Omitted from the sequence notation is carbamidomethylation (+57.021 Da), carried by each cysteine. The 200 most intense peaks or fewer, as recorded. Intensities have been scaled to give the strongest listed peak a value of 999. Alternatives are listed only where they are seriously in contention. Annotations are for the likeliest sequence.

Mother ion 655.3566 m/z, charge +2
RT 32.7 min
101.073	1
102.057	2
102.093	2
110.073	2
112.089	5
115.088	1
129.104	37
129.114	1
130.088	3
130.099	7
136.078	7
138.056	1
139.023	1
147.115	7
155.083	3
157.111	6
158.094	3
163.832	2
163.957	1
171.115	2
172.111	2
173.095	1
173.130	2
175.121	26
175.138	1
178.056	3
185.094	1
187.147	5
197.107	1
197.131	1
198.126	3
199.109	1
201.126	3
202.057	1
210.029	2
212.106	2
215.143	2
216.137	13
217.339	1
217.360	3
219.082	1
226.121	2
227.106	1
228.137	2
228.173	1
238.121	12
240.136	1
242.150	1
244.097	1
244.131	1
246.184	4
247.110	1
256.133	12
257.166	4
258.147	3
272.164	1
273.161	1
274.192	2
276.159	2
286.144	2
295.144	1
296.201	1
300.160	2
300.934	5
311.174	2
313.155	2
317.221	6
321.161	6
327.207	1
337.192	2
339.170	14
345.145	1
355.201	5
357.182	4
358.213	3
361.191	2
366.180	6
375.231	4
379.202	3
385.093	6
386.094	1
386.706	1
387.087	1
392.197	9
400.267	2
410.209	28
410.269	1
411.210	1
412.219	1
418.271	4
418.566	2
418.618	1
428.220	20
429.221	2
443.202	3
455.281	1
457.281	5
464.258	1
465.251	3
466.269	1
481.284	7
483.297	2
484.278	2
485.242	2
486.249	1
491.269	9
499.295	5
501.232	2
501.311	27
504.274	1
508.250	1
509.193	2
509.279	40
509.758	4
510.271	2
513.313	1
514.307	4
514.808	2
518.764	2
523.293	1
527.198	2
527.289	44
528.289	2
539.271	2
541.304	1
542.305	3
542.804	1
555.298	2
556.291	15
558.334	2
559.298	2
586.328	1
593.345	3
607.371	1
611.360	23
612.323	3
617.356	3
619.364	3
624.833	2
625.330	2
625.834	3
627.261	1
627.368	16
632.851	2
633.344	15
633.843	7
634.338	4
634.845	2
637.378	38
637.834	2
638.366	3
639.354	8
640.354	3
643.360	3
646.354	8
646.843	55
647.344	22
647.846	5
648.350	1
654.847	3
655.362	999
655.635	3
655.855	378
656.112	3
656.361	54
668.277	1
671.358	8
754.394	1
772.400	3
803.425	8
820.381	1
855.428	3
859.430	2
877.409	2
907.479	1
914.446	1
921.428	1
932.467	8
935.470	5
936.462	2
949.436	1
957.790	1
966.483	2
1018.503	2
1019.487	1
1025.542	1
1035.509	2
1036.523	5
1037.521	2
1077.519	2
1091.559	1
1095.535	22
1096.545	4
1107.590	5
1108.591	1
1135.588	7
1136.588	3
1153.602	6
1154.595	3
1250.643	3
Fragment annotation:
m/z 102.057: Imm-E
m/z 112.089: Imm-R-NH3
m/z 129.114: a1
m/z 136.078: Imm-Y
m/z 157.111: y1-H2O
m/z 158.094: y1-NH3
m/z 175.121: y1
m/z 197.107: b2-NH3
m/z 240.136: internal GIS-H2O
m/z 257.166: y2-NH3
m/z 258.147: internal GIS
m/z 274.192: y2
m/z 358.213: y3-NH3
m/z 386.706: b8(2+)
m/z 428.220: y7(2+)
m/z 455.281: b5
m/z 504.274: y9-H2O(2+)
m/z 509.758: b10-H2O(2+)
m/z 518.764: b10(2+)
m/z 542.305: b6
m/z 559.298: b11-H2O(2+)
m/z 639.354: y5
m/z 640.354: y5+i
m/z 643.360: a7
m/z 646.354: parent-H2O(2+)
m/z 646.843: parent-NH3(2+)
m/z 647.344: parent-NH3(2+)+i
m/z 647.846: parent-NH3(2+)+2i
m/z 648.350: parent-NH3(2+)+3i
m/z 671.358: b7
m/z 754.394: b8-H2O
m/z 772.400: b8
m/z 855.428: y7
m/z 907.479: a9
m/z 935.470: b9
m/z 1018.503: b10-H2O
m/z 1019.487: b10-NH3
m/z 1025.542: y9
m/z 1036.523: b10
m/z 1037.521: b10+i
m/z 1107.590: a11
m/z 1108.591: a11+i
m/z 1135.588: b11
m/z 1136.588: b11+i
m/z 1153.602: y11
First choice: RGAGISETYTVR (confidence 99%)
Formula: C55H92N18O19
Calculated mass: 1308.6786 Da
Matched intensity: 11%
Backbone bonds with an ion: 9 of 11
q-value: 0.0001
Order not fixed by the main ion series: G2-A3, G4-I5

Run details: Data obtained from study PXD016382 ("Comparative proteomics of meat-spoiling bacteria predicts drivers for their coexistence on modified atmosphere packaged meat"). Recorded for this sample: material: bacterial cells; medium: meat simulation medium; time: exponential growth phase. Proteins were digested with trypsin. These are HCD spectra acquired on Q Exactive HF-X.